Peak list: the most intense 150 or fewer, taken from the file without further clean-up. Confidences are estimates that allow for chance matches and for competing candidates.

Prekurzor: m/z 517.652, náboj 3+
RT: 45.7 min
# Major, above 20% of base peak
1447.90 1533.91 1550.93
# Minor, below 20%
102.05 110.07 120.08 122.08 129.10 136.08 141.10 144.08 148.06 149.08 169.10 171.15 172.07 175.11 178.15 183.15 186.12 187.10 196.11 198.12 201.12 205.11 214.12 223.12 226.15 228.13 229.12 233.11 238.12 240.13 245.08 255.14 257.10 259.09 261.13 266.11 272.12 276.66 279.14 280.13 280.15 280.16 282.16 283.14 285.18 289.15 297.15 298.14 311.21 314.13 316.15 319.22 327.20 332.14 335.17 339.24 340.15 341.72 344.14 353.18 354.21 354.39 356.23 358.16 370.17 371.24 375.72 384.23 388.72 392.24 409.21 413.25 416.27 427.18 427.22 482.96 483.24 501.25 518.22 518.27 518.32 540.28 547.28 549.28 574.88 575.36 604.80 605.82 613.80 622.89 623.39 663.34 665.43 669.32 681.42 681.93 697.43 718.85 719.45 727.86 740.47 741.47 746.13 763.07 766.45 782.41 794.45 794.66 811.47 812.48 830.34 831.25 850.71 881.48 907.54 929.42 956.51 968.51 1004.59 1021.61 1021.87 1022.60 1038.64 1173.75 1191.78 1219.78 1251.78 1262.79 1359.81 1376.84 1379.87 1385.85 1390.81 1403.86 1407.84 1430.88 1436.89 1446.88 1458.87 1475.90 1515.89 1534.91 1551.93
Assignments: y2+ 175.11; y3+ 289.15; y7+ 740.47; y11+ 1251.78; y12+ 1379.87; y13+ 1436.89; b2+ 172.07; b4+ 413.25; b5++ 285.18; b6++ 341.72; b7+ 811.47; b9+ 1021.61; b10++ 575.36; b11+ 1262.79; b12+ 1376.84; b13+ 1475.90; y3-NH3+ 272.12; y12-NH3++ 681.93; b3-H2O+ 282.16; b3-NH3+ 283.14; b4-H2O++ 198.12; b5-NH3++ 276.66; b7-NH3+ 794.45; b9-NH3+ 1004.59; b11-H2O++ 622.89; b11-NH3++ 623.39; b12-NH3+ 1359.81; b13-NH3+ 1458.87; a13+ 1447.90; precursor+ 1550.93; int LNV 327.20; int PLK 339.24; int KLN 356.23; int PLKLNV 665.43; Imm-E 102.05; y7+ iso1 741.47; b7+ iso1 812.48; precursor+ iso1 1551.93
Plausible peptides:
1) NGKLRLEPLKLNVG	0.99
Matched intensity: 58%
Backbone bonds with an ion: 12 of 13
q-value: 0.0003
Taxon: Bos taurus
Neutral mass: 1549.934 Da
Order not fixed by the main ion series: P8-L9
Likely also present: VEDLESVGKGAVHDV [z=3] - b2+ 229.12; y2+ 233.11; b3+ 344.14; y3+ 370.17; y5+ 540.28; y8+ 782.41; y9+ 881.48; y10+ 968.51

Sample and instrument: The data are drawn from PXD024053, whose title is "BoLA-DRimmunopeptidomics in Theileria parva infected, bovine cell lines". Derived from Bos taurus. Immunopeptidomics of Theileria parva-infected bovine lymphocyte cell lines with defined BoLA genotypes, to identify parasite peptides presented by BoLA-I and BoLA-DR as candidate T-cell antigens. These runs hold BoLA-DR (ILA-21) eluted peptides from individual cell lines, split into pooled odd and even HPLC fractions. Note that the peptides were measured with no protease digestion.